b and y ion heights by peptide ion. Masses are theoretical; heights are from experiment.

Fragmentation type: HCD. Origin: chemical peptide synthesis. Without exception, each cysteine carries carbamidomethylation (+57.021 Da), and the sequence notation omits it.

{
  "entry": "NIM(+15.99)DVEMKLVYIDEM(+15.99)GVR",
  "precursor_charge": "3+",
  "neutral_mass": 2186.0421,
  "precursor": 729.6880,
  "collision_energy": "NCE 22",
  "ms2": [[175.119,0.06,"y1"],[228.134,0.18,"b2"],[418.203,0.12,"y7^2"],[489.225,0.05,"b8^2"],[499.734,0.17,"y8^2"],[545.767,0.17,"b9^2"],[589.265,0.06,"b5"],[595.301,0.23,"b10^2"],[607.287,0.11,"y5"],[676.833,0.12,"b11^2"],[722.314,0.37,"y6"],[733.375,0.11,"b12^2"],[735.378,0.04,"y12^2"],[799.899,0.15,"y13^2"],[835.398,0.23,"y7"],[849.434,0.05,"y14^2"],[906.947,0.22,"y15^2"],[980.465,1.00,"y16^2"],[998.461,0.58,"y8"],[1090.527,0.18,"b9"],[1097.530,0.06,"y9"],[1352.659,0.04,"b11"]]
}

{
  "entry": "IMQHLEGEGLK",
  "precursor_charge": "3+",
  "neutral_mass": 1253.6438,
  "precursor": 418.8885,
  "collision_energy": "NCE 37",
  "ms2": [[147.113,1.00,"y1"],[245.132,0.04,"b2"],[260.197,0.23,"y2"],[317.218,0.57,"y3"],[373.190,0.03,"b3"],[441.738,0.55,"y8^2"],[446.261,0.11,"y4"],[503.282,0.66,"y5"],[510.249,0.14,"b4"],[632.325,0.77,"y6"],[745.409,0.86,"y7"],[882.468,0.42,"y8"]]
}

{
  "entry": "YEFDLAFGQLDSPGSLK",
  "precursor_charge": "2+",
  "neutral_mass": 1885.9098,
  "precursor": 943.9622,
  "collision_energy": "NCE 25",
  "ms2": [[147.113,0.05,"y1"],[260.197,0.05,"y2"],[293.113,0.43,"b2"],[347.229,0.03,"y3"],[404.250,0.02,"y4"],[440.182,0.12,"b3"],[501.303,0.41,"y5"],[555.209,0.27,"b4"],[574.801,0.02,"y11^2"],[588.335,0.28,"y6"],[666.862,0.03,"y13^2"],[668.293,0.15,"b5"],[703.362,0.24,"y7"],[739.330,0.28,"b6"],[797.909,0.06,"y15^2"],[816.446,0.26,"y8"],[886.398,0.14,"b7"],[943.420,0.03,"b8"],[1001.526,0.95,"y10"],[1071.478,0.05,"b9"],[1148.595,1.00,"y11"],[1184.562,0.03,"b10"],[1219.632,0.69,"y12"],[1299.589,0.03,"b11"],[1332.716,0.14,"y13"],[1386.621,0.03,"b12"],[1447.743,0.13,"y14"],[1540.695,0.01,"b14"],[1594.811,0.09,"y15"],[1627.728,0.01,"b15"],[1740.812,0.01,"b16"]]
}

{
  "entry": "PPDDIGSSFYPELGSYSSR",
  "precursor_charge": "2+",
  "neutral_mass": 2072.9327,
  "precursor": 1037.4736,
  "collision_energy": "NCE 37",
  "ms2": [[175.119,0.20,"y1"],[195.113,0.04,"b2"],[262.151,0.05,"y2"],[310.140,0.18,"b3"],[349.183,0.05,"y3"],[425.167,1.00,"b4"],[512.246,0.07,"y4"],[538.251,0.12,"b5"],[595.272,0.04,"b6"],[599.278,0.04,"y5"],[656.300,0.20,"y6"],[682.304,0.04,"b7"],[769.384,0.27,"y7"],[898.427,0.08,"y8"],[995.479,0.67,"y9"],[1158.543,0.23,"y10"],[1305.611,0.15,"y11"],[1392.643,0.14,"y12"],[1479.675,0.14,"y13"],[1536.697,0.33,"y14"],[1649.781,0.08,"y15"],[1764.807,0.05,"y16"]]
}

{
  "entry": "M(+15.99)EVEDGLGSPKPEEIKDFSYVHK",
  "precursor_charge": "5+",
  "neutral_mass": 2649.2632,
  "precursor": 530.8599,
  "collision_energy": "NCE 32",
  "ms2": [[147.113,0.30,"y1"],[277.085,0.30,"b2"],[284.172,0.39,"y2"],[376.154,0.51,"b3"],[383.240,0.15,"y3"],[390.706,0.03,"y6^2"],[448.219,0.03,"y7^2"],[497.921,0.05,"y12^3"],[505.196,0.22,"b4"],[512.267,0.15,"y8^2"],[540.619,0.05,"y13^3"],[546.303,0.14,"y4"],[568.809,0.21,"y9^2"],[572.970,0.52,"y14^3"],[601.981,0.22,"y15^3"],[620.223,0.13,"b5"],[620.988,0.86,"y16^3"],[633.330,0.24,"y10^2"],[633.336,0.24,"y5"],[658.683,0.08,"y17^3"],[673.319,0.06,"b18^3"],[677.245,0.64,"b6"],[677.690,0.05,"y18^3"],[746.378,1.00,"y12^2"],[780.404,0.20,"y6"],[810.425,0.13,"y13^2"],[858.951,0.18,"y14^2"],[878.427,0.05,"b16^2"],[895.431,0.44,"y7"],[1023.526,0.10,"y8"]]
}

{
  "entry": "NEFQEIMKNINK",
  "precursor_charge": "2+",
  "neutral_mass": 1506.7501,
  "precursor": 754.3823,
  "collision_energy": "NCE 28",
  "ms2": [[147.113,0.22,"y1"],[244.093,0.88,"b2"],[261.156,0.57,"y2"],[374.240,0.10,"y3"],[391.161,0.53,"b3"],[488.283,0.32,"y4"],[495.276,0.02,"y8^2"],[519.220,0.14,"b4"],[559.305,0.08,"y9^2"],[567.766,0.06,"b9^2"],[616.378,0.25,"y5"],[624.308,0.06,"b10^2"],[632.840,1.00,"y10^2"],[648.262,0.33,"b5"],[681.330,0.02,"b11^2"],[697.361,0.21,"y11^2"],[747.418,0.55,"y6"],[761.346,0.21,"b6"],[860.502,0.42,"y7"],[892.387,0.10,"b7"],[989.545,0.50,"y8"],[1020.482,0.03,"b8"],[1117.603,0.39,"y9"],[1134.525,0.12,"b9"],[1247.609,0.26,"b10"],[1264.672,0.32,"y10"],[1361.652,0.11,"b11"]]
}

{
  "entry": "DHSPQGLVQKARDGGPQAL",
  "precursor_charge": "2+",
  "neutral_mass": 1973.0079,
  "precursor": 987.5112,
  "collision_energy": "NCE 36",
  "ms2": [[132.102,0.01,"y1"],[253.093,1.00,"b2"],[340.125,0.63,"b3"],[428.250,0.06,"y4"],[437.178,0.01,"b4"],[485.272,0.01,"y5"],[542.293,0.02,"y6"],[565.237,0.04,"b5"],[622.258,0.04,"b6"],[705.397,0.04,"y14^2"],[735.342,0.08,"b7"],[745.379,0.01,"b14^2"],[769.426,0.02,"y15^2"],[813.421,0.09,"y8"],[817.952,0.32,"y16^2"],[834.410,0.05,"b8"],[861.468,0.14,"y17^2"],[884.458,0.16,"y9"],[929.998,0.36,"y18^2"],[962.469,0.02,"b9"],[1012.553,0.10,"y10"],[1140.612,0.16,"y11"],[1239.680,0.12,"y12"],[1352.765,0.03,"y13"],[1409.786,0.06,"y14"],[1432.729,0.01,"b13"],[1634.897,0.02,"y16"]]
}

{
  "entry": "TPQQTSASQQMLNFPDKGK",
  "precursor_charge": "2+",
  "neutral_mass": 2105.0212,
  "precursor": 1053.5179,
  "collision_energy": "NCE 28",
  "ms2": [[204.134,0.10,"y2"],[327.166,0.10,"b3"],[332.229,0.38,"y3"],[455.225,0.33,"b4"],[544.309,1.00,"y5"],[556.273,0.19,"b5"],[691.377,0.21,"y6"],[805.420,0.33,"y7"],[918.504,0.16,"y8"],[954.468,0.50,"y17^2"],[1301.615,0.17,"b12"],[1392.694,0.18,"y12"],[1415.658,0.12,"b13"]]
}

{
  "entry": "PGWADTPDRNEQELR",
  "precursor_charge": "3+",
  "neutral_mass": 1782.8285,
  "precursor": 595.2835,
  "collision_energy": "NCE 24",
  "ms2": [[155.081,0.33,"b2"],[175.119,0.09,"y1"],[288.203,0.19,"y2"],[341.161,0.22,"b3"],[412.198,0.19,"b4"],[472.749,0.08,"y7^2"],[527.225,0.33,"b5"],[578.789,0.26,"y9^2"],[629.313,0.87,"y10^2"],[686.826,0.46,"y11^2"],[722.345,0.74,"y12^2"],[748.824,0.14,"b13^2"],[815.384,0.72,"y13^2"],[843.895,1.00,"y14^2"]]
}

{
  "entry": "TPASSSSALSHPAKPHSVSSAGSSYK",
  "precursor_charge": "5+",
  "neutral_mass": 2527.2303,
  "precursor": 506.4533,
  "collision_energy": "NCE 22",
  "ms2": [[147.113,0.04,"y1"],[199.108,0.08,"b2"],[242.624,0.16,"y4^2"],[270.145,0.05,"b3"],[271.134,0.25,"y5^2"],[306.653,0.11,"y6^2"],[310.176,0.07,"y2"],[350.169,0.03,"y7^2"],[357.177,0.04,"b4"],[397.208,0.29,"y3"],[444.209,0.05,"b5"],[469.241,0.02,"y14^3"],[484.240,0.34,"y4"],[486.735,0.03,"y10^2"],[501.591,0.03,"y15^3"],[513.746,0.08,"b11^2"],[531.241,0.08,"b6"],[541.262,0.99,"y5"],[547.278,0.02,"y16^3"],[576.288,0.09,"y17^3"],[581.632,0.06,"b18^3"],[603.791,0.02,"y12^2"],[610.643,0.19,"b19^3"],[612.299,0.11,"y6"],[613.983,0.27,"y18^3"],[618.273,0.05,"b7"],[637.662,0.26,"y19^3"],[639.654,1.00,"b20^3"],[663.333,0.34,"b21^3"],[666.673,0.16,"y20^3"],[682.340,0.17,"b22^3"],[689.310,0.03,"b8"],[695.684,0.02,"y21^3"],[699.331,0.03,"y7"],[710.365,0.01,"b15^2"],[711.350,0.01,"b23^3"],[751.884,0.02,"y15^2"],[786.363,0.02,"y8"]]
}